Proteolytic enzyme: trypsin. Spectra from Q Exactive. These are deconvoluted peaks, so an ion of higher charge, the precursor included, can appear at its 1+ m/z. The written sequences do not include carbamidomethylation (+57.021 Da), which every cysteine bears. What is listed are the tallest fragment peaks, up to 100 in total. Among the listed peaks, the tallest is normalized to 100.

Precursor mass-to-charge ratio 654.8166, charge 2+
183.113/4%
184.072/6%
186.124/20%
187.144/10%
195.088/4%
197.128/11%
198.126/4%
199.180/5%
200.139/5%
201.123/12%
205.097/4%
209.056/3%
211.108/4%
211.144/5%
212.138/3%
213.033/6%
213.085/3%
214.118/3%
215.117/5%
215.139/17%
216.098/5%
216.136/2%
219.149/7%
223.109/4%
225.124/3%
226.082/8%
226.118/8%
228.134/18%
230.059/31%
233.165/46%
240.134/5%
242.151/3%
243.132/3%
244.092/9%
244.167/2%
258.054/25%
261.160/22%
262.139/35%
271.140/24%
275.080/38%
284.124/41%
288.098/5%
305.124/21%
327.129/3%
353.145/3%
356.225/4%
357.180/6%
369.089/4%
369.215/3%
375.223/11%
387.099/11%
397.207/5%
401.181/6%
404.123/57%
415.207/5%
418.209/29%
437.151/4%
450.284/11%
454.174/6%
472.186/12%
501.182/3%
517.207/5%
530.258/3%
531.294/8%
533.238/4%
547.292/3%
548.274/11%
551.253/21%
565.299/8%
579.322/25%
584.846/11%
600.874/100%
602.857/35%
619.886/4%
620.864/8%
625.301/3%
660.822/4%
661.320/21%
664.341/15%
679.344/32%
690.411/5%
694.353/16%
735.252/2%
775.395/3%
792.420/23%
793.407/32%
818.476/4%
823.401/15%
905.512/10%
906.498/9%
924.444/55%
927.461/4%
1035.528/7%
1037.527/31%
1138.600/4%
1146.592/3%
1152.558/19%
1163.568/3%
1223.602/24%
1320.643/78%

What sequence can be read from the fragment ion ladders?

The precursor m/z of 654.8166 at charge 2+ translates to a neutral mass of 1307.619 Da.

Start at 19.018 (water plus a proton) and follow the y series from the C-terminus:
y2 262.139: +243.121 = a gap, perhaps D + K, or R + S
y3 375.223: +113.084 = L/I
y4 565.299: +190.076 = W(+3.99)
y5 679.344: +114.045 = N
y6 792.420: +113.076 = L/I
y7 905.512: +113.092 = L/I
Mass difference, last y ion to MH+: 403.11 = an unresolved gap

b ladder as read from the N-terminus, with a proton (1.007) as the base:
b2 275.080: +274.073 = a gap, perhaps C(+57.02) + N
b3 404.123: +129.043 = E
b4 517.207: +113.084 = L/I

The steps fix <274.073>ELLNW(+3.99)L<243.121>, where a mass stands for residues that they leave open. Each L may be isoleucine.

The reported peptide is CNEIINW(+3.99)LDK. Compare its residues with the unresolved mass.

C(+57.02)N weighs 274.074, for the gap of 274.073.
DK weighs 243.122, for the gap of 243.121.
Its calculated mass is 1307.618 Da, and the precursor gives 1307.619.

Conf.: fairly confident
Ions assigned: 262.139: y2, 375.223: y3, 565.299: y4, 679.344: y5, 792.420: y6, 905.512: y7, 275.080: b2, 404.123: b3, 517.207: b4, 547.292: y4-18, 548.274: y4-17, 775.395: y6-17, 258.054: b2-17, 387.099: b3-17, 357.180: NEI internal, 418.209: INW(+3.99) internal, 531.294: IINW(+3.99) internal, 533.238: NW(+3.99)LD internal